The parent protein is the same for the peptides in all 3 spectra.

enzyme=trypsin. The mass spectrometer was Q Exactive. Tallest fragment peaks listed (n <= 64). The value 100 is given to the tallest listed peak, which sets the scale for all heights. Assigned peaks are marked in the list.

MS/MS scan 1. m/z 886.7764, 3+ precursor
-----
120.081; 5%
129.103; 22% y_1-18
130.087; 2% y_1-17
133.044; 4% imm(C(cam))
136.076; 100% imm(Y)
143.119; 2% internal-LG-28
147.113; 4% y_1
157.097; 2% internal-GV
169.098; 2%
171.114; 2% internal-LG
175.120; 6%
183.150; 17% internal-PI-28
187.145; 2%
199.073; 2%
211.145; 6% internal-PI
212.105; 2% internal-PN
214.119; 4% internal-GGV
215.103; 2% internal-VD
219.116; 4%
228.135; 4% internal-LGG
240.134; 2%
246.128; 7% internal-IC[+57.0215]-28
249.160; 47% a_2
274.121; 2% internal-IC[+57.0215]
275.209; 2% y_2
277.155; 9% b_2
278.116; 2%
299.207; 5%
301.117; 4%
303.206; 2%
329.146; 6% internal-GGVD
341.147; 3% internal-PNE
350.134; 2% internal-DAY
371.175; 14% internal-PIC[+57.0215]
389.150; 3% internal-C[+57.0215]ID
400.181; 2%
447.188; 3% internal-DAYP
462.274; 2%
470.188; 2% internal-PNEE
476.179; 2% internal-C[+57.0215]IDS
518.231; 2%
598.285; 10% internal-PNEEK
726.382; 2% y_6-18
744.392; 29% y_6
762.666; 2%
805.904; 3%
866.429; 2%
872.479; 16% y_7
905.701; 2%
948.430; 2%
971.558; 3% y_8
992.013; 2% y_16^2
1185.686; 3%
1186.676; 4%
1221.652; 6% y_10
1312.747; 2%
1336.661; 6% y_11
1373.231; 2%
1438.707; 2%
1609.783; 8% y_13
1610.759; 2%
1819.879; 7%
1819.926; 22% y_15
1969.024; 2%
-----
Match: YLGGVDAYPIC[+57.0215]IDSYVKPNEEKK - 99%

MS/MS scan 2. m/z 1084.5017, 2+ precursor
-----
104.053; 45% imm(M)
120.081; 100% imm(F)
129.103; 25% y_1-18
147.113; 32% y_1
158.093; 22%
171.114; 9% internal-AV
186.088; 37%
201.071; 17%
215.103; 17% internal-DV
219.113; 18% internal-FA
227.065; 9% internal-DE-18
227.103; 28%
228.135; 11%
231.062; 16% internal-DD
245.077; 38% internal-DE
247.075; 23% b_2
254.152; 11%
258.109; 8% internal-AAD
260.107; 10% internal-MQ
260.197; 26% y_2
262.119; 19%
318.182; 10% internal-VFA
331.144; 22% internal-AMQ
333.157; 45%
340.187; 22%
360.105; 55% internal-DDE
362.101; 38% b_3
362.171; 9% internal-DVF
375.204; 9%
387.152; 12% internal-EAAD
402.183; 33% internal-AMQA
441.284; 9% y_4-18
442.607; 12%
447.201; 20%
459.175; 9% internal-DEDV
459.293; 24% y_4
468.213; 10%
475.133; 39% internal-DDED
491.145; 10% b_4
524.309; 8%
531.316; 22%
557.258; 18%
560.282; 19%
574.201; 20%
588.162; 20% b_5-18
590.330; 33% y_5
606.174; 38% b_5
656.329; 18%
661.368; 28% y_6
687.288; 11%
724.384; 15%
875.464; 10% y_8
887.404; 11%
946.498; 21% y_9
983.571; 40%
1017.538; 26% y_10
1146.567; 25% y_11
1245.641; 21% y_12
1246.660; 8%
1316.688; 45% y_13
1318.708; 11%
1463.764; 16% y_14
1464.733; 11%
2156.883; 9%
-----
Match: MDDEDVFAVEAADVAMQAIK - 99%

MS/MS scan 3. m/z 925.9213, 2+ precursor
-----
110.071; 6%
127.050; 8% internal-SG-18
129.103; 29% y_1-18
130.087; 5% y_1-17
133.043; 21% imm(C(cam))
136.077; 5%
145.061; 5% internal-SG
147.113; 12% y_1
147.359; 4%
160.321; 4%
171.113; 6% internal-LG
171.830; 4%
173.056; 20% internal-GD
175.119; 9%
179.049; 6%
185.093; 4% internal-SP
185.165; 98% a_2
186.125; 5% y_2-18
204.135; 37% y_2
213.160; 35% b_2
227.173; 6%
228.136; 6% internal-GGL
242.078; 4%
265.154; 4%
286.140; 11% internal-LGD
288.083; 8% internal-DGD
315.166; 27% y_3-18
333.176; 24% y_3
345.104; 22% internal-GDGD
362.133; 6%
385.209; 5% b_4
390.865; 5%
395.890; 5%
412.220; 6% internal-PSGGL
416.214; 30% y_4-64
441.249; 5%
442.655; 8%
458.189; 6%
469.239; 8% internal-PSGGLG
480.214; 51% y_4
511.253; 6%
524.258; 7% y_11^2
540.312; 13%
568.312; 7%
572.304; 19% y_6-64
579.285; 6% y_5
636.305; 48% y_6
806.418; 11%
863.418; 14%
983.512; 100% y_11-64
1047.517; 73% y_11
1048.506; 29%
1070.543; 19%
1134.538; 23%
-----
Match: VLGDGDC[+57.0215]SPSGGLGVM[+15.9949]EGK - 99%

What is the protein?
Malate dehydrogenase (Oxaloacetate-decarboxylating) (HMPREF9195_00503, A0AA87NTG2, Treponema medium).

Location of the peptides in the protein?
VLGDGDCSPSGGLGVMEGK (102-120), YLGGVDAYPICIDSYVKPNEEKK (126-148), MDDEDVFAVEAADVAMQAIK (418-437).

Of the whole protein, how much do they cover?
12% coverage, from 62 of 499 residues.